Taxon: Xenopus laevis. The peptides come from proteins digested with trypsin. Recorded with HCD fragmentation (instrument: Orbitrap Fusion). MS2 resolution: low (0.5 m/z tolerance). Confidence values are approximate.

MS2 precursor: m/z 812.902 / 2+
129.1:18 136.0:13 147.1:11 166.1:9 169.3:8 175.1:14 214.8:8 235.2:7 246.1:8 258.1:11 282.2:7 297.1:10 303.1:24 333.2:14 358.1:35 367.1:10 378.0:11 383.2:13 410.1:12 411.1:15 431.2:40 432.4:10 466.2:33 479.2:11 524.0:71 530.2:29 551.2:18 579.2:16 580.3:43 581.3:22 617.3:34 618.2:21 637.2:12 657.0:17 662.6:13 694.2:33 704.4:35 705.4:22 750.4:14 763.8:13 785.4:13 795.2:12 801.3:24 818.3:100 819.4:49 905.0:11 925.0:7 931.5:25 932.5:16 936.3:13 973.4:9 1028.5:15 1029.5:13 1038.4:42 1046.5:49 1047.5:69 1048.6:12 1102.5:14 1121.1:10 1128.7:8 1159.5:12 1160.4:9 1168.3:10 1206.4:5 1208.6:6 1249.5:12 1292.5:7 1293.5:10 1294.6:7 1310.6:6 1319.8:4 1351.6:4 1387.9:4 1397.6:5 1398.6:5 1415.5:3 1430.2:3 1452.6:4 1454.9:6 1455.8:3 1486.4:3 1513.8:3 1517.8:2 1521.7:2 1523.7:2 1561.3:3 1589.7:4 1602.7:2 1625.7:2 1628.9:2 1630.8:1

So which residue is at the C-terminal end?
It is arginine (R).

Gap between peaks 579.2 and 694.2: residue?
Difference 115.0, in line with aspartate (D) (residue mass 115.0).

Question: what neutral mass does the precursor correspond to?
Mass (neutral) 1623.789 Da, computed as (m/z − 1.00728) × 2.

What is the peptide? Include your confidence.
1. VASGC(+47.98)LDINSSVKGAR - 0.90

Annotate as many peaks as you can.
818.3	y(8)
524.0	y(10)²⁺
1046.5	y(10)
819.4	y(8)+i
580.3	y(11)²⁺
431.2	y(4)
704.4	y(7)
617.3	y(6)
694.2	b(7)
466.2	b(5) or y(9)²⁺
530.2	y(5)
931.5	y(9)
303.1	y(3)
551.2	a(6)
932.5	y(9)+i
579.2	b(6)
1028.5	y(10)-H2O
175.1	y(1)
1159.5	y(11)
258.1	b(3)
1293.5	y(12)-NH3
432.4	y(4)+i
297.1	b(4)-H2O
1160.4	y(11)+i
246.1	y(2)
1292.5	y(12)-H2O
1310.6	y(12)
1351.6	a(14)

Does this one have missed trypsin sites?
The enzyme failed to cut after K13, giving a count of 1.

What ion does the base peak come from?
At m/z 818.3 the ion is y(8), which denotes the last 8 residues (NSSVKGAR), charge 1+.

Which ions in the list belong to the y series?
y1, y2, y3, y4, y5, y6, y7, y8, y9, y10, y11 and y12.

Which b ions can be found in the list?
b3, b6 and b7.